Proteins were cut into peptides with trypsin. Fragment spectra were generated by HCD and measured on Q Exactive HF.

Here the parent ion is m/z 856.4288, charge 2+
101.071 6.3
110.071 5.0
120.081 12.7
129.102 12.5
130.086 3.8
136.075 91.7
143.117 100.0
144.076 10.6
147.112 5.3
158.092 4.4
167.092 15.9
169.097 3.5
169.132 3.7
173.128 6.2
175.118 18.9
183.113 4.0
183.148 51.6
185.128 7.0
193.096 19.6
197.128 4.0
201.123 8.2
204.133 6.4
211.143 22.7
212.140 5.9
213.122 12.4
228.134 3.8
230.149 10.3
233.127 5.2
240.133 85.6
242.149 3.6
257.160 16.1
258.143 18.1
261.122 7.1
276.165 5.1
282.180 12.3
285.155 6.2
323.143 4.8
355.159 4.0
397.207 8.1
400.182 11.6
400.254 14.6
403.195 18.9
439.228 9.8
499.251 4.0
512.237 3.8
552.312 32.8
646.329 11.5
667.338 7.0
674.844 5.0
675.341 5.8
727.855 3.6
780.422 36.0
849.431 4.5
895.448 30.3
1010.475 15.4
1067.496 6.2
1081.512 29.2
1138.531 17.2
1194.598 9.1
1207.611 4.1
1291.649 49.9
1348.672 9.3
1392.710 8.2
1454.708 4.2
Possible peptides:
- [Carbamidomethyl]-LSYPIADDLDIYTR | more likely than not, 70%
- another sequence or form | less likely, 30%
Assigned peaks:
136.075	immonium Y
143.117	a1
158.092	y1-NH3
175.118	y1
183.148	int(PI-CO)
185.128	int(IA)
211.143	int(PI)
230.149	a2
233.127	int(YP-CO)
240.133	b2-H2O
258.143	b2
261.122	int(YP)
276.165	y2
282.180	int(PIA)
397.207	int(PIAD)
403.195	b3-H2O
439.228	y3
512.237	int(PIADD)
552.312	y4
646.329	y11 2+
667.338	y5
727.855	y12 2+
780.422	y6
895.448	y7
1010.475	y8
1081.512	y9
1194.598	y10
1291.649	y11
1454.708	y12